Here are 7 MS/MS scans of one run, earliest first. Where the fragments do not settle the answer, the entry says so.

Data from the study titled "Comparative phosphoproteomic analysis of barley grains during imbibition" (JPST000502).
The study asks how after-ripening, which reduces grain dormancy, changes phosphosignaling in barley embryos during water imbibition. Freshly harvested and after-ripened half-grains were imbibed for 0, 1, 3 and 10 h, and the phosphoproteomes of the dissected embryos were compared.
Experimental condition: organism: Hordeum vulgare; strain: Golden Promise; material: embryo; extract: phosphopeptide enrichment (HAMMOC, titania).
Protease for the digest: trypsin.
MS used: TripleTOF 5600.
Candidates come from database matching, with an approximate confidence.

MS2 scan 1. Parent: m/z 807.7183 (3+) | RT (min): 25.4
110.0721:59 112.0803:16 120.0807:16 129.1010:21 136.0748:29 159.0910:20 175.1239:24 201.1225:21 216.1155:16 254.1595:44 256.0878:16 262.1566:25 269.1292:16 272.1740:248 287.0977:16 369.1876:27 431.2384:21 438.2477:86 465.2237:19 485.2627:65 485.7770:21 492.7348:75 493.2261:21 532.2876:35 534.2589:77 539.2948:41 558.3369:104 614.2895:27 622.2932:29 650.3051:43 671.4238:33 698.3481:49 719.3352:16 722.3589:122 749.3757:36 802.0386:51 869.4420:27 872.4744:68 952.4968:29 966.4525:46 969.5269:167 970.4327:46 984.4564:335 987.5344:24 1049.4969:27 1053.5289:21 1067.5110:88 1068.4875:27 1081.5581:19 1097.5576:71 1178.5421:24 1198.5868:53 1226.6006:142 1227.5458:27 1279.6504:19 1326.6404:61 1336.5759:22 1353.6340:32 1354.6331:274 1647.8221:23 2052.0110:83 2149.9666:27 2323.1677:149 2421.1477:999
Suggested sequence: PRPAAGGDFDIEQPPVHTPS[+79.9663]PR
Certainty: fairly high
Peak assignments: parent = 2421.1477, b10 = 984.4564, b13 = 1354.6331, y2 = 272.1740, y9-H3PO4 = 969.5269, b12 = 1226.6006, b8 = 722.3589, y9 = 1067.5110, y4-H3PO4 = 438.2477, b20-H3PO4 = 2052.0110, y9++ = 534.2589, b10++ = 492.7348, b11 = 1097.5576, y8-H3PO4 = 872.4744, y9-H3PO4++ = 485.2627, imm. H = 110.0721, a12 = 1198.5868, parent-NH3+++ = 802.0386, y8 = 970.4327, b10-H2O = 966.4525, b2 = 254.1595, y5-H3PO4 = 539.2948, internal-PPVHT = 532.2876, b9 = 869.4420, y9-H2O = 1049.4969, b20 = 2149.9666, y10-NH3 = 1178.5421, b16 = 1647.8221, y12++ = 719.3352, imm. F = 120.0807

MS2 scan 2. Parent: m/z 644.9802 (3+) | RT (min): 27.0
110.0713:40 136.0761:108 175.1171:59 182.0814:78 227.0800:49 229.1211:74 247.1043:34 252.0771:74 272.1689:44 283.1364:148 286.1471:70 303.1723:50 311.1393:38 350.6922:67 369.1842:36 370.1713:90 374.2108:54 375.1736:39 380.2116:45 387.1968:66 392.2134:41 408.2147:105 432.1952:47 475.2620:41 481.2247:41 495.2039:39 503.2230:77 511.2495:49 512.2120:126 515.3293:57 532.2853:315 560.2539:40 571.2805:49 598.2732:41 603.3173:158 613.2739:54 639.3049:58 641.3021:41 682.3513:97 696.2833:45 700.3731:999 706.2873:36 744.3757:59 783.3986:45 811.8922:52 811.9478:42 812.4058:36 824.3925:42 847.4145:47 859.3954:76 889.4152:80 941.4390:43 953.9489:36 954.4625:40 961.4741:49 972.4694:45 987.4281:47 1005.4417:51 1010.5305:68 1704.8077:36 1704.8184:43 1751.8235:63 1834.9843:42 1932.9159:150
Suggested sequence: LDPGQSW[+3.9949]ALNM[+15.9949]PAGTAGAR
Certainty: fairly high
Peak assignments: y8 = 700.3731, y6 = 532.2853, y7 = 603.3173, parent = 1932.9159, y8-H2O = 682.3513, internal-PGQS = 370.1713, b8 = 859.3954, b2 = 229.1211, y3-NH3 = 286.1471, y11-CH4SO = 1010.5305, y8++ = 350.6922, y1 = 175.1171, parent-NH3+++ = 639.3049, y4 = 374.2108, y3 = 303.1723, b5 = 511.2495, y9 = 847.4145, b9 = 972.4694, b6 = 598.2732, y10++ = 481.2247, y5 = 475.2620, b9-H2O = 954.4625, y17 = 1704.8077

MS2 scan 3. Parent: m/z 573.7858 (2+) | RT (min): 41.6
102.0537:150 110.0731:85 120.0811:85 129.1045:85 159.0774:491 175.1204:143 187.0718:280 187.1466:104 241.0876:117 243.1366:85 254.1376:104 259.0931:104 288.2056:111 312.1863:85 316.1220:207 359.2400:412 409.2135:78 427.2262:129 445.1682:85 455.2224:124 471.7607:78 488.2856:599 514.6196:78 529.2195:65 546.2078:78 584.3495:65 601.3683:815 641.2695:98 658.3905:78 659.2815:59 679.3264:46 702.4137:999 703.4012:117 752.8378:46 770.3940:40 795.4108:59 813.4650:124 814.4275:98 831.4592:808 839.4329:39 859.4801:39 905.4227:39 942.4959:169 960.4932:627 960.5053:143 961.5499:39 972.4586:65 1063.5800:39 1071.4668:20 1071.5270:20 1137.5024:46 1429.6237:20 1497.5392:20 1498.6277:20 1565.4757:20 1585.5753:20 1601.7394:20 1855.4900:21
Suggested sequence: DAEETLQ[+0.9840]ALR
Certainty: high
Peak assignments: y6 = 702.4137, y5 = 601.3683, y7 = 831.4592, y4 = 488.2856, a2 = 159.0774, y3 = 359.2400, b2 = 187.0718, y8-H2O = 942.4959, y1 = 175.1204, y8 = 960.5053, y2 = 288.2056, internal-EE = 259.0931, y7-NH3 = 814.4275, internal-LQ[+0.9840] = 243.1366, b5 = 546.2078, y5-NH3 = 584.3495, b9 = 972.4586, b6 = 659.2815

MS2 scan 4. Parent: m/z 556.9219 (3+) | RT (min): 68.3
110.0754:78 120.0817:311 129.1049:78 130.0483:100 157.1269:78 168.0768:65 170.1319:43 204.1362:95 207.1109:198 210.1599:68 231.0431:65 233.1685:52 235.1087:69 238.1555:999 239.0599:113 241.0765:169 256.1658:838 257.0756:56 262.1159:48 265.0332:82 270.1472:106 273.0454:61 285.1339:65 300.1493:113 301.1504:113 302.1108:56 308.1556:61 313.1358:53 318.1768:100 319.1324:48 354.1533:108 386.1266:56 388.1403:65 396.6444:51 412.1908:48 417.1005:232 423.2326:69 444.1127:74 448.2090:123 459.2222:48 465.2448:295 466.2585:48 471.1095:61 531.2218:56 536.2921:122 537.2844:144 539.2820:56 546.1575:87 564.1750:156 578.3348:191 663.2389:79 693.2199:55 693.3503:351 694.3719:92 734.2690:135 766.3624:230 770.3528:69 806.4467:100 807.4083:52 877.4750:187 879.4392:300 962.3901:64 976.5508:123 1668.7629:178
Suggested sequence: C[+305.0682]HFVAIDIFNGK
Certainty: very low
Alternatives: C[+305.0682]HFVALDIFNGK [very low]
I/L variants: identical fragment masses.
Peak assignments, taking the likeliest candidate: y6 = 693.3503, imm. F = 120.0817, y4 = 465.2448, y5 = 578.3348, y8 = 877.4750, parent = 1668.7629, y9 = 976.5508, y3-NH3 = 301.1504, y7 = 806.4467, y3 = 318.1768, y2 = 204.1362, b3 = 693.2199, b4++ = 396.6444

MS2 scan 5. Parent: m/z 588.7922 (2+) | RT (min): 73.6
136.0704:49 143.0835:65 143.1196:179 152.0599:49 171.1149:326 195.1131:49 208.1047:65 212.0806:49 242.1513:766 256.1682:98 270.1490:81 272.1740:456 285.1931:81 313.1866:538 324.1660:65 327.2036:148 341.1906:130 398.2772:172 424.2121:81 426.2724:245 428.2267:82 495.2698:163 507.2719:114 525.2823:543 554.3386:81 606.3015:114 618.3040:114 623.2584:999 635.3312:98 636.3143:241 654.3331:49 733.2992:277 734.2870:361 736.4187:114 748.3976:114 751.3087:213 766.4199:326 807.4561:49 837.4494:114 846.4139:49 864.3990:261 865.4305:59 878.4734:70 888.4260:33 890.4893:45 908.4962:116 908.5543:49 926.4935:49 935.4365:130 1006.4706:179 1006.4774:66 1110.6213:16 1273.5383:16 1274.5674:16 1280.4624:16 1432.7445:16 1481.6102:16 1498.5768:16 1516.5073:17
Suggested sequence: AVAAIQPSS[+79.9663]PR
Certainty: high
Peak assignments: y5 = 623.2584, b3 = 242.1513, y5-H3PO4 = 525.2823, b4 = 313.1866, y2 = 272.1740, y6-NH3 = 734.2870, b2 = 171.1149, y7-H3PO4 = 766.4199, y6-H2O = 733.2992, y7 = 864.3990, b5 = 426.2724, y6 = 751.3087, a2 = 143.1196, y9 = 1006.4706, a5 = 398.2772, y3-H3PO4 = 341.1906, y8 = 935.4365, y9-H3PO4 = 908.4962, y8-H3PO4 = 837.4494, internal-AAI = 256.1682, y4-H3PO4 = 428.2267, a4 = 285.1931, b6 = 554.3386, internal-AA = 143.0835

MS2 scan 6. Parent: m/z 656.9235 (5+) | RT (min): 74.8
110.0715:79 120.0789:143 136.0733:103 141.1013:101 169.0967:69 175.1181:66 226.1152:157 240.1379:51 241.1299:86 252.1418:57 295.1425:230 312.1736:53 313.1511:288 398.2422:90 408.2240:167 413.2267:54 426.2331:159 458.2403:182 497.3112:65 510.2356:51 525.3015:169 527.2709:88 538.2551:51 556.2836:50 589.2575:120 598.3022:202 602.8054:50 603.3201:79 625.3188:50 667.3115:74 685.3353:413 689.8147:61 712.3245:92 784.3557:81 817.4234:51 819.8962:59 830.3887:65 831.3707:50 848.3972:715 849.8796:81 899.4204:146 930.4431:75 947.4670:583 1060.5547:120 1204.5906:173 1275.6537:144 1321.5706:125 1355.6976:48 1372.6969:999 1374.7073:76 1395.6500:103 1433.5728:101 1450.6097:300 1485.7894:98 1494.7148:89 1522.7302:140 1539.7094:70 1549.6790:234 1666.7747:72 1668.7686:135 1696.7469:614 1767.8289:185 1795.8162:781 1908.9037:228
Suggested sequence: RESLC[+305.0682]VREGDVFVIPAGSIVYSANTHR
Certainty: medium
Peak assignments: y13 = 1372.6969, b13 = 1795.8162, y7 = 848.3972, b12 = 1696.7469, y8 = 947.4670, y6 = 685.3353, b10 = 1450.6097, internal-PAGS = 313.1511, b11 = 1549.6790, b14 = 1908.9037, y5 = 598.3022, a13 = 1767.8289, y13+++ = 458.2403, y11 = 1204.5906, internal-PAGSIV = 525.3015, internal-PAGSI = 426.2331, y12 = 1275.6537, imm. F = 120.0789, y9 = 1060.5547, imm. Y = 136.0733, internal-PA-CO = 141.1013, b10-NH3 = 1433.5728, y14 = 1485.7894, y4 = 527.2709, imm. H = 110.0715, y8-NH3 = 930.4431, internal-PA = 169.0967, y1 = 175.1181, y7-H2O = 830.3887, y3 = 413.2267, y2 = 312.1736, y4-NH3 = 510.2356, y7-NH3 = 831.3707, y11++ = 602.8054

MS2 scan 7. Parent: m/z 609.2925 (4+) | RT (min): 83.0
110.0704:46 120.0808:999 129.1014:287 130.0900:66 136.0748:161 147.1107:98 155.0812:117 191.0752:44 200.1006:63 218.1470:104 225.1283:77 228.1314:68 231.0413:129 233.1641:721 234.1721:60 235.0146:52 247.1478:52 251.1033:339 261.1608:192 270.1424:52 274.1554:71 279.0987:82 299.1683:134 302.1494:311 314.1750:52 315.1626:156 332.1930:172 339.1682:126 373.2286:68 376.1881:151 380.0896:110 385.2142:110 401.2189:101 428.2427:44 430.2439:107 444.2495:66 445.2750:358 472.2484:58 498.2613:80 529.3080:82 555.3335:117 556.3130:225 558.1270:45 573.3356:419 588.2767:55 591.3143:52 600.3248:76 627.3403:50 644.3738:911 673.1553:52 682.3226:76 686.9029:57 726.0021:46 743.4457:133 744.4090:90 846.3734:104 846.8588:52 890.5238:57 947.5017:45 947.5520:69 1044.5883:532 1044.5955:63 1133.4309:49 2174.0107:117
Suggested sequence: FLDYC[+305.0682]DSLKPGFVAQLNAK
Certainty: fairly high
Peak assignments: imm. F = 120.0808, y6 = 644.3738, a2 = 233.1641, y10 = 1044.5883, y5 = 573.3356, y4 = 445.2750, internal-DY-CO = 251.1033, internal-PGF = 302.1494, y1-H2O = 129.1014, y5-NH3 = 556.3130, b2 = 261.1608, y3 = 332.1930, imm. Y = 136.0748, y3-NH3 = 315.1626, b3 = 376.1881, y7 = 743.4457, internal-PG = 155.0812, y17 = 2174.0107, internal-KPGF = 430.2439, y2 = 218.1470, b12++ = 846.3734, internal-PGFV = 401.2189, y1 = 147.1107, y14++ = 744.4090, internal-DY = 279.0987, internal-DSLK = 444.2495, y8 = 890.5238, y13++ = 686.9029, y6-NH3++ = 314.1750, y6-NH3 = 627.3403, y4-NH3 = 428.2427